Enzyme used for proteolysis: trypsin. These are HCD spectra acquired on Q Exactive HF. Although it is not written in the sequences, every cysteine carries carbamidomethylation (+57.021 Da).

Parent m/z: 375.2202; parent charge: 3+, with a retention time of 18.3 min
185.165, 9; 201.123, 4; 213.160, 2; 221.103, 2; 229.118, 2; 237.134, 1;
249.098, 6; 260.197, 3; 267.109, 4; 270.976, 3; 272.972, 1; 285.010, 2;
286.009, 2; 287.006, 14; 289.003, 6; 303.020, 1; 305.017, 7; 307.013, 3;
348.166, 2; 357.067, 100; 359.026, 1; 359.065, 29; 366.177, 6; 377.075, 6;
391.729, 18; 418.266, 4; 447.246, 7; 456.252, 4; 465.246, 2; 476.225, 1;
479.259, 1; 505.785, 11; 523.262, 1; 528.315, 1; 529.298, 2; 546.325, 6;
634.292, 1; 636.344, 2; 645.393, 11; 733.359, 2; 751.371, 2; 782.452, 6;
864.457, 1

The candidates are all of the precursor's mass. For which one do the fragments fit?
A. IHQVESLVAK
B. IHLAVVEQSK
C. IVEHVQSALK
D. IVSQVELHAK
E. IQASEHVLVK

The peptide is IVEHVQSALK (C).

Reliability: 99%
Peak annotations: 260.197 -> y2; 418.266 -> y4; 546.325 -> y5; 645.393 -> y6; 782.452 -> y7; 391.729 -> y7(2+); 456.252 -> y8(2+); 505.785 -> y9(2+); 213.160 -> b2; 479.259 -> b4; 864.457 -> b8; 201.123 -> y4-17(2+); 528.315 -> y5-18; 529.298 -> y5-17; 447.246 -> y8-18(2+); 185.165 -> a2; 348.166 -> int(VEH-18); 366.177 -> int(VEH); 465.246 -> int(VEHV)